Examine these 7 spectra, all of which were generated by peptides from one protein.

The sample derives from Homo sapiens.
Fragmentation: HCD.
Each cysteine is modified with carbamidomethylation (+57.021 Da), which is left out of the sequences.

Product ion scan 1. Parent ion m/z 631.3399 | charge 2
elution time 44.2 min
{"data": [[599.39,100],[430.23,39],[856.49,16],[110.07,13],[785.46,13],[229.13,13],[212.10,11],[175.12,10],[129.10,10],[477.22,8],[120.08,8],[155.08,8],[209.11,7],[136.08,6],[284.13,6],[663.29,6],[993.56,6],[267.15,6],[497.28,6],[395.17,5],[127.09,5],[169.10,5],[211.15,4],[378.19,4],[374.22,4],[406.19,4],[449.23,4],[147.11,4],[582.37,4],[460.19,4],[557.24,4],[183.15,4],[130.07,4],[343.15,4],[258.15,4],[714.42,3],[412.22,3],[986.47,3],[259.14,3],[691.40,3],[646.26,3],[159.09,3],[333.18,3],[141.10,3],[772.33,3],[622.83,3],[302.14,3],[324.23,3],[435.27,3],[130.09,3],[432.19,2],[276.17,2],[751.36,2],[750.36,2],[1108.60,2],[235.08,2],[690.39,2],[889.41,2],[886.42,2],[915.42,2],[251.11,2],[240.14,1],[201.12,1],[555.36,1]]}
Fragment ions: 175.12: y1+ +R; 276.17: y2+ +T; 599.39: y5+ +PII; 714.42: y6+ +D; 785.46: y7+ +A; 856.49: y8+ +A; 993.56: y9+ +H; 497.28: y9++; 155.08: b2+ +GP; 406.19: b4+ +NH; 477.22: b5+ +A; 663.29: b7+ +AD; 259.14: y2-NH3+; 582.37: y5-NH3+; 251.11: b3-H2O+; 460.19: b5-NH3+; 646.26: b7-NH3+; 127.09: a2+; 378.19: a4+; 449.23: a5+; 622.83: prec-NH3++; 183.15: int(PI-CO); 209.11: int(HA); 211.15: int(PI); 212.10: int(PN); 284.13: int(ADP); 324.23: int(PII); 395.17: int(HAAD); 110.07: H immonium
Likeliest peptide: GPNHAADPIITR
Est. probability: 99%

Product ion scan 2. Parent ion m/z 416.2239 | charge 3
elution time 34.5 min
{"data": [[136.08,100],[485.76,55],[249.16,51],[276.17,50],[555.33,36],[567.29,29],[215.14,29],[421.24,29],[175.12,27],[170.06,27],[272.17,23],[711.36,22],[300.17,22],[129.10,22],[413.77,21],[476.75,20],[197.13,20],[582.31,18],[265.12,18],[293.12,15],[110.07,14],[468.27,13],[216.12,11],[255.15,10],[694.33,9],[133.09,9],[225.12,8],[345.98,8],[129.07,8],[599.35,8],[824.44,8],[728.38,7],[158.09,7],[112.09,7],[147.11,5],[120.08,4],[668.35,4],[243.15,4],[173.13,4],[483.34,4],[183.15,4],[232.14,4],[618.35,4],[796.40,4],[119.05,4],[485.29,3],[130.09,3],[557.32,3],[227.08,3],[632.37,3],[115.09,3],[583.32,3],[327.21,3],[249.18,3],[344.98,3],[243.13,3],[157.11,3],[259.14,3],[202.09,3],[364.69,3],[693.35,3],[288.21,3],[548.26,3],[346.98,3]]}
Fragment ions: 175.12: y1+ +R; 272.17: y2+ +P; 485.29: y4+ +GR; 243.15: y4++; 599.35: y5+ +N; 300.17: y5++; 728.38: y6+ +E; 364.69: y6++; 421.24: y7++ +I; 485.76: y8++ +E; 567.29: y9++ +Y; 157.11: y1-H2O+; 158.09: y1-NH3+; 255.15: y2-NH3+; 468.27: y4-NH3+; 582.31: y5-NH3+; 711.36: y6-NH3+; 824.44: y7-NH3+; 476.75: y8-H2O++; 259.14: b2-H2O+; 249.16: a2+; 265.12: int(YE-CO); 293.12: int(YE); 112.09: R-NH3 immonium; 136.08: Y immonium
Likeliest peptide: LYEIENGRPR
Est. probability: 99%

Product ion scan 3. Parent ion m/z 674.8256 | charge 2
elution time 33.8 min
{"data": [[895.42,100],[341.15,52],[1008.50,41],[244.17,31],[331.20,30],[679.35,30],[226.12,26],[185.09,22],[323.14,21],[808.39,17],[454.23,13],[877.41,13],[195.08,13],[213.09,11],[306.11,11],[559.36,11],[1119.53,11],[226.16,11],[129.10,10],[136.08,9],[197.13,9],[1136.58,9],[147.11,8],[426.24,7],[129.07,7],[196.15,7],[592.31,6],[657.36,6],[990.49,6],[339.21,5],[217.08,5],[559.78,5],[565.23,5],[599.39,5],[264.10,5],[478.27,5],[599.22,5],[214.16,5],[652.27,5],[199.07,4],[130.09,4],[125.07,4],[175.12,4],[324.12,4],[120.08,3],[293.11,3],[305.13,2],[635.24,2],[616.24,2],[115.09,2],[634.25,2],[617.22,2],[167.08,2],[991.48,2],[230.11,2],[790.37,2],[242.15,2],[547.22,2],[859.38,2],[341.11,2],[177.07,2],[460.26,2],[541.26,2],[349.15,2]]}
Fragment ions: 147.11: y1+ +K; 244.17: y2+ +P; 331.20: y3+ +S; 478.27: y4+ +F; 592.31: y5+ +N; 679.35: y6+ +S; 808.39: y7+ +E; 895.42: y8+ +S; 1008.50: y9+ +I; 213.09: b2+ +DP; 341.15: b3+ +Q; 454.23: b4+ +I; 541.26: b5+ +S; 129.10: y1-H2O+; 130.09: y1-NH3+; 226.16: y2-H2O+; 460.26: y4-H2O+; 790.37: y7-H2O+; 877.41: y8-H2O+; 990.49: y9-H2O+; 991.48: y9-NH3+; 1119.53: y10-NH3+; 559.78: y10-H2O++; 195.08: b2-H2O+; 323.14: b3-H2O+; 324.12: b3-NH3+; 185.09: a2+; 426.24: a4+; 199.07: int(SE-H2O); 214.16: int(QI-CO); 217.08: int(SE); 226.12: int(PQ); 242.15: int(QI); 339.21: int(PQI); 349.15: int(SNF); 120.08: F immonium
Likeliest peptide: DPQISESNFSPK
Est. probability: 99%

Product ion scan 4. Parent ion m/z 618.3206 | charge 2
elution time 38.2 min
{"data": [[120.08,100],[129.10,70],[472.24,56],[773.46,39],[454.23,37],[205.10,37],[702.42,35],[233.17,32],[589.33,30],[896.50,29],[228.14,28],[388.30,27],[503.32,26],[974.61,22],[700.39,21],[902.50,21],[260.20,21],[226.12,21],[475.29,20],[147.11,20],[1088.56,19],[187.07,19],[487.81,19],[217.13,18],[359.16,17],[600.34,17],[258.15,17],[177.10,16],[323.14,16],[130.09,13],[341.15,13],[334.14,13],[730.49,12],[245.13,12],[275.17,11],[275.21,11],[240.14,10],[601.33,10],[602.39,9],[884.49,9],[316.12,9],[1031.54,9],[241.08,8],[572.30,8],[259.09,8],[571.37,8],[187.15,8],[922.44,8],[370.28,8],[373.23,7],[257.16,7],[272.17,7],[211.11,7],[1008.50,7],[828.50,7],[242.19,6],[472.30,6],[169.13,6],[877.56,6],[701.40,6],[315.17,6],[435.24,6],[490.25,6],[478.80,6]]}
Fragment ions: 147.11: y1+ +K; 275.17: y2+ +Q; 475.29: y4+ +SL; 589.33: y5+ +N; 702.42: y6+ +L; 773.46: y7+ +A; 902.50: y8+ +E; 1031.54: y9+ +E; 1088.56: y10+ +G; 205.10: b2+ +FG; 334.14: b3+ +E; 129.10: y1-H2O+; 130.09: y1-NH3+; 257.16: y2-H2O+; 258.15: y2-NH3+; 884.49: y8-H2O+; 177.10: a2+; 315.17: int(LNS); 316.12: int(GEE); 120.08: F immonium
Likeliest peptide: FGEEALNSLQK
Est. probability: 99%

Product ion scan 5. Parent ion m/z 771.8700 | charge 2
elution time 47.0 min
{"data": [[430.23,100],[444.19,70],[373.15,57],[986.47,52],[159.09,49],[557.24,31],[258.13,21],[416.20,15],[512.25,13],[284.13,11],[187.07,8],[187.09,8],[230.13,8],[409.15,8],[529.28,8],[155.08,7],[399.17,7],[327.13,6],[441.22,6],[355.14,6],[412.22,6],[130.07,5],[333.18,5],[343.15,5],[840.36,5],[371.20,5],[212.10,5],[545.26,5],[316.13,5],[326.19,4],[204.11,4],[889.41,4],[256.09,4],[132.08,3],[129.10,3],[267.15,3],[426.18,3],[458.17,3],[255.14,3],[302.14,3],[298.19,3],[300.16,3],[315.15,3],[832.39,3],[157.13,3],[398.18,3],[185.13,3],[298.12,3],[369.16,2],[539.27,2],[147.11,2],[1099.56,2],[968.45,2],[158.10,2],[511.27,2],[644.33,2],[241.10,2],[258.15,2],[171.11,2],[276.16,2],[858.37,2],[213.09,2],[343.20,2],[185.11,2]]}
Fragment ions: 147.11: y1+ +K; 276.16: y2+ +E; 333.18: y3+ +G; 430.23: y4+ +P; 545.26: y5+ +D; 644.33: y6+ +V; 832.39: y8+ +GM; 889.41: y9+ +G; 986.47: y10+ +P; 1099.56: y11+ +I; 187.07: b2+ +GE; 373.15: b3+ +W; 444.19: b4+ +A; 129.10: y1-H2O+; 258.15: y2-H2O+; 412.22: y4-H2O+; 968.45: y10-H2O+; 355.14: b3-H2O+; 426.18: b4-H2O+; 539.27: b5-H2O+; 416.20: a4+; 155.08: int(PG); 157.13: int(AI-CO); 185.13: int(AI); 212.10: int(PGG); 213.09: int(DP); 230.13: int(WA-CO); 258.13: int(WA); 284.13: int(PGE); 298.12: int(EW-H2O); 316.13: int(EW); 343.15: int(PGGM); 557.24: int(PGGMVD); 159.09: W immonium
Likeliest peptide: GEWAIPGGMVDPGEK
Est. probability: 99%

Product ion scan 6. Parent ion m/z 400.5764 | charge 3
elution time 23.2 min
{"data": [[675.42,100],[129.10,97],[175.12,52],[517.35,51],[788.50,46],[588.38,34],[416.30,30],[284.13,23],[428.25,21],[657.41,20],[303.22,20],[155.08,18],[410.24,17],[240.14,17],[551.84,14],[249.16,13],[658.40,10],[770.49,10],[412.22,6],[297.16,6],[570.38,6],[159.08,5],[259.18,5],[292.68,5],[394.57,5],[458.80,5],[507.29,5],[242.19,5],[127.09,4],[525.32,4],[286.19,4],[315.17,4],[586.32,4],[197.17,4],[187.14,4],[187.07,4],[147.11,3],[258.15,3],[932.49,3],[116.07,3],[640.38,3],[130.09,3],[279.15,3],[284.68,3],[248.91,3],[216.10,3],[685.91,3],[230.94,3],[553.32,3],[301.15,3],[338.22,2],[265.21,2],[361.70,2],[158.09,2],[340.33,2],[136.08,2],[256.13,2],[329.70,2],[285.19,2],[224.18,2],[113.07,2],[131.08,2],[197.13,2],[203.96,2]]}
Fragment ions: 175.12: y1+ +R; 303.22: y2+ +K; 416.30: y3+ +L; 517.35: y4+ +T; 259.18: y4++; 588.38: y5+ +A; 675.42: y6+ +S; 338.22: y6++; 788.50: y7+ +I; 458.80: y8++ +K; 551.84: y10++ +GE; 155.08: b2+ +PG; 284.13: b3+ +E; 412.22: b4+ +K; 158.09: y1-NH3+; 286.19: y2-NH3+; 570.38: y5-H2O+; 657.41: y6-H2O+; 658.40: y6-NH3+; 770.49: y7-H2O+; 507.29: b5-H2O+; 127.09: a2+; 256.13: a3+; 394.57: prec-H2O+++; 131.08: int(SA-CO); 159.08: int(SA); 187.07: int(GE); 240.14: int(EK-H2O); 242.19: int(KI); 258.15: int(EK); 297.16: int(GEK-H2O); 315.17: int(GEK); 428.25: int(GEKI)
Likeliest peptide: PGEKISATLKR
Est. probability: 99%

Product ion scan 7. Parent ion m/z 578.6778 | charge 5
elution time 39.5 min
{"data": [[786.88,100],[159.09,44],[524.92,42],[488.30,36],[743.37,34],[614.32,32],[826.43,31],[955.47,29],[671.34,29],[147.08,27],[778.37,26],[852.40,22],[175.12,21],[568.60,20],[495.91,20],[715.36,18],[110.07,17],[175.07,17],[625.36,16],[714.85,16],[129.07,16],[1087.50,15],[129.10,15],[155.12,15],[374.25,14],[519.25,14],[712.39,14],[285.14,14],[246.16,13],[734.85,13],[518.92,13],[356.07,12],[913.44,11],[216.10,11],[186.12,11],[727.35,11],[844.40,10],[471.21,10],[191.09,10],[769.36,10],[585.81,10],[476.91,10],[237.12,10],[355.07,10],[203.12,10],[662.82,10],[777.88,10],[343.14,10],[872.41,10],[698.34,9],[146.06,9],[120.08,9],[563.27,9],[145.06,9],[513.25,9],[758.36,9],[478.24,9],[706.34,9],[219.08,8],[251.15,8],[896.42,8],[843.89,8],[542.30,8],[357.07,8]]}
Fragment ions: 175.12: y1+ +R; 246.16: y2+ +A; 374.25: y3+ +K; 488.30: y4+ +N; 625.36: y5+ +H; 712.39: y6+ +S; 826.43: y7+ +N; 955.47: y8+ +E; 478.24: y8++; 585.81: y10++ +SK; 614.32: y11++ +G; 671.34: y12++ +N; 714.85: y13++ +S; 476.91: y13+++; 743.37: y14++ +G; 495.91: y14+++; 786.88: y15++ +S; 524.92: y15+++; 852.40: y16++ +M; 568.60: y16+++; 175.07: b2+ +SS; 758.36: b6+; 872.41: b7+ +N; 1087.50: b9+ +TN; 662.82: y12-NH3++; 706.34: y13-NH3++; 734.85: y14-NH3++; 777.88: y15-H2O++; 778.37: y15-NH3++; 843.89: y16-NH3++; 343.14: b3-H2O+; 147.08: a2+; 145.06: int(SG); 191.09: int(MS-CO); 216.10: int(NT); 219.08: int(MS); 251.15: int(HL); 285.14: int(FH); 471.21: int(WFH); 110.07: H immonium; 120.08: F immonium; 159.09: W immonium; 715.36: y13++ isotope; 844.40: y16-NH3++ isotope
Likeliest peptide: SSWFHLNTNVMSGSNGSKENSHNKAR
Est. probability: 99%

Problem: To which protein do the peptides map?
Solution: ADP-ribose pyrophosphatase, mitochondrial (NUDT9, Q9BW91).

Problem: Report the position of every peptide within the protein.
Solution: SSWFHLNTNVMSGSNGSKENSHNKAR (41-66), DPQISESNFSPK (112-123), LYEIENGRPR (139-148), GPNHAADPIITR (166-177), GEWAIPGGMVDPGEK (208-222), PGEKISATLKR (219-229), FGEEALNSLQK (231-241).

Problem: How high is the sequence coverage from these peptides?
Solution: 27% coverage, from 93 of 350 residues.